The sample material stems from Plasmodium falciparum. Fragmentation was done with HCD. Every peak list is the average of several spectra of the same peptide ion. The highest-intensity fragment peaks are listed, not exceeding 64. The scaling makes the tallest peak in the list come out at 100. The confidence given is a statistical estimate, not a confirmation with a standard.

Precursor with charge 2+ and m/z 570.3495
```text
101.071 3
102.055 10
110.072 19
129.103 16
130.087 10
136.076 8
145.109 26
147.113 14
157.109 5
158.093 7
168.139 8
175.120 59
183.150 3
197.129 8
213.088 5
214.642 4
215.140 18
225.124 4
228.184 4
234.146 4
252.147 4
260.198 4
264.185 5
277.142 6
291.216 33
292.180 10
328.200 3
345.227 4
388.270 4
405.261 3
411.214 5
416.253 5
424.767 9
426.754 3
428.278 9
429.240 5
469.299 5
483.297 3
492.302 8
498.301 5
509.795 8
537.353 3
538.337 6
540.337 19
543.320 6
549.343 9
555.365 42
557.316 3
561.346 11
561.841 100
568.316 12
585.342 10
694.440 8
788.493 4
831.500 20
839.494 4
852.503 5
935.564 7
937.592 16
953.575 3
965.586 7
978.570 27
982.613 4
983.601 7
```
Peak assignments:
| m/z | ion |
|---|---|
| 175.12 | y1 |
| 345.23 | y3 |
| 555.37 | y5 |
| 424.77 | y7^2+ |
| 292.18 | b1 |
| 429.24 | b2 |
| 585.34 | b3 |
| 852.50 | b6 |
| 426.75 | b6^2+ |
| 965.59 | b7 |
| 483.30 | b7^2+ |
| 157.11 | y1-18 |
| 158.09 | y1-17 |
| 328.20 | y3-17 |
| 538.34 | y5-17 |
| 694.44 | y6-17 |
| 831.50 | y7-17 |
| 416.25 | y7-17^2+ |
| 568.32 | b3-17 |
| 264.19 | a1 |
| 937.59 | a7 |
| 561.35 | precursor-18^2+ |
| 561.84 | precursor-17^2+ |
| 110.07 | imm. H |
| 145.11 | whole tag |
Peptide: [+144.1021]-FHRPIGLR
Posterior probability: 0.99
Modified residues: an iTRAQ 4-plex tag on the N-terminus
Chemical formula: C50[13C]3H86N17[15N]O10
Theoretical neutral mass: 1138.6845 Da
Matched intensity: 57%
Cleavages seen: 6 of 7
Stretches of unproven order: P4-I5